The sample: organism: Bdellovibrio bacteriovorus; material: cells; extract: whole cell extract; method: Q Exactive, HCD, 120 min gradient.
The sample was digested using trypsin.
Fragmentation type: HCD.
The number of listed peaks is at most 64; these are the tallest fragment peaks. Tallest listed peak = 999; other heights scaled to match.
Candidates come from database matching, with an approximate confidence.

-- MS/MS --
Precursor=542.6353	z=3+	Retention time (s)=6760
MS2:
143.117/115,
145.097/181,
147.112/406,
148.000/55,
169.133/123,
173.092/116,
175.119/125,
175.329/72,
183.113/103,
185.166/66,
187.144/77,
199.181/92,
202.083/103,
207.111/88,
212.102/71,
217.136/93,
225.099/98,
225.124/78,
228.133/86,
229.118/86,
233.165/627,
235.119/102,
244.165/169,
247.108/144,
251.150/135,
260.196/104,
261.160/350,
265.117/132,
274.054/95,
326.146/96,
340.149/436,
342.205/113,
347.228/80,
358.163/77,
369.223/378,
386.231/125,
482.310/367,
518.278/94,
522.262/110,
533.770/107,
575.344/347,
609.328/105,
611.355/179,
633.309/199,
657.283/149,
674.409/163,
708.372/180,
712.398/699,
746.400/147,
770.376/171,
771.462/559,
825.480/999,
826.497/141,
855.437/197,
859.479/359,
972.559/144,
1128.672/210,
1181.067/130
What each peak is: 147.112: y1 +K | 260.196: y2 +L | 347.228: y3 +S | 575.344: y5 +LN[+0.9840] | 674.409: y6 +V | 771.462: y7 +P | 386.231: y7++ | 1128.672: y10 +PLF | 173.092: b2 +AT | 708.372: b7 | 855.437: b8 +F | 145.097: a2 | 326.146: internal TSH
Rank 1: ATTSHPLFPVLN[+0.9840]SLK - very strong, 98%
PTMs: deamidation on N12 | Molecular formula: C75H120N18O22 | Calculated mass: 1624.8825 Da | Matched intensity: 25% | Backbone bonds with an ion: 9 of 14 | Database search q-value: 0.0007 | Protein match: Uncharacterized protein (Bd2212, Q6ML11) | Protein positions: 143-157 | Measured neutral mass: 1624.884 Da | Order taken from the database: A1-T2, T3-H5, P6-L7, L11-N12